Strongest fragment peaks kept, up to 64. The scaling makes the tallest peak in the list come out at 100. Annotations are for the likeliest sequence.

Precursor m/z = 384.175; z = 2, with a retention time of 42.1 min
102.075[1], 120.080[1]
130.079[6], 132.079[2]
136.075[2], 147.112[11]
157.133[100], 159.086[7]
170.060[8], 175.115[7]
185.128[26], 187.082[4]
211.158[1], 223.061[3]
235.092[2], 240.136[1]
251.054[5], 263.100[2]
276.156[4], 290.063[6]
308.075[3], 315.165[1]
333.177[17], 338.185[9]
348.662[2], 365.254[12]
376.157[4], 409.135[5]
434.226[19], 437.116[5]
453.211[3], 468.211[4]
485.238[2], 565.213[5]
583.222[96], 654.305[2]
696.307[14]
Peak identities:
m/z 147.11: y(1)
m/z 276.16: y(2)
m/z 333.18: y(3)
m/z 434.23: y(4)
m/z 583.22: y(5)
m/z 696.31: y(6)
m/z 185.13: b(2)
m/z 315.17: y(3)-H2O
m/z 565.21: y(5)-H2O
m/z 157.13: a(2)
m/z 251.05: internal C(mmts)T
m/z 290.06: internal C(mmts)TG-H2O
m/z 308.08: internal C(mmts)TG
m/z 437.12: internal C(mmts)TGE
Rank 1: ALC(mmts)TGEK
Certainty: high, 99%
Calculated monoisotopic mass: 766.3353 Da
Explained intensity: 78%
Bond coverage: 6 of 6
Precursor neutral mass: 766.335 Da
Residues whose order the peaks leave open: none

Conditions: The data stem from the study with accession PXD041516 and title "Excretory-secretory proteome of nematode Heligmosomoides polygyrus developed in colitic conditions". The sample was obtained from Heligmosomoides polygyrus bakeri. Recorded for this sample: material: excretory-secretory products; time: L4 stage (6 days post infection). The digesting enzyme was trypsin. Measured on LTQ Orbitrap Elite.